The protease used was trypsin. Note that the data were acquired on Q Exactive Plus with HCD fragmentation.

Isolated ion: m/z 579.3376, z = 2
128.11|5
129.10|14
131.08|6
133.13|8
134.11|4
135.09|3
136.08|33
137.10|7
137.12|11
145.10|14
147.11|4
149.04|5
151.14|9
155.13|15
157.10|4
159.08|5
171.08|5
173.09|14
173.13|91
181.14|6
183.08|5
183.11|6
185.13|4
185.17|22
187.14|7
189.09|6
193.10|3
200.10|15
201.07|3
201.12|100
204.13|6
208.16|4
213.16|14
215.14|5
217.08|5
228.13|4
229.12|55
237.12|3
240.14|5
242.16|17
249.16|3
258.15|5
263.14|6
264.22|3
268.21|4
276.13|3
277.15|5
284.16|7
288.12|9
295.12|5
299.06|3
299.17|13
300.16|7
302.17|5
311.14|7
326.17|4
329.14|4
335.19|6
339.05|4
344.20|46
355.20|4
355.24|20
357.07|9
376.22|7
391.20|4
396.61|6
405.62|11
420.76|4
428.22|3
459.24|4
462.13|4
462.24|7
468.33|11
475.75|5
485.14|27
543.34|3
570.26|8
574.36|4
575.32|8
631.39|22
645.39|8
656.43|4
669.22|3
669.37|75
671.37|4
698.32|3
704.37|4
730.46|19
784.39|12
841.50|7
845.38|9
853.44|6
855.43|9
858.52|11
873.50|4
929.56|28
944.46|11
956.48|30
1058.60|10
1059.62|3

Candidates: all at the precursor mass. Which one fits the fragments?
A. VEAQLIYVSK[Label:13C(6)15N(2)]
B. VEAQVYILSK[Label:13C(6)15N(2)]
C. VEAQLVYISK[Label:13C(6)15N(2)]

(B)

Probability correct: 99%
Fragment ions: 136.08 -> imm(Y), 137.12 -> y(1)-H2O, 155.13 -> y(1), 201.12 -> a(2), 229.12 -> b(2), 242.16 -> y(2), 299.17 -> int. AQV, 300.16 -> b(3), 311.14 -> int. EAQ-H2O, 329.14 -> int. EAQ, 355.24 -> y(3), 376.22 -> int. VYI, 391.20 -> int. QVY, 420.76 -> y(7)-H2O²⁺, 428.22 -> b(4), 462.24 -> int. AQVY, 468.33 -> y(4), 631.39 -> y(5), 730.46 -> y(6), 841.50 -> y(7)-NH3, 858.52 -> y(7), 929.56 -> y(8), 1058.60 -> y(9)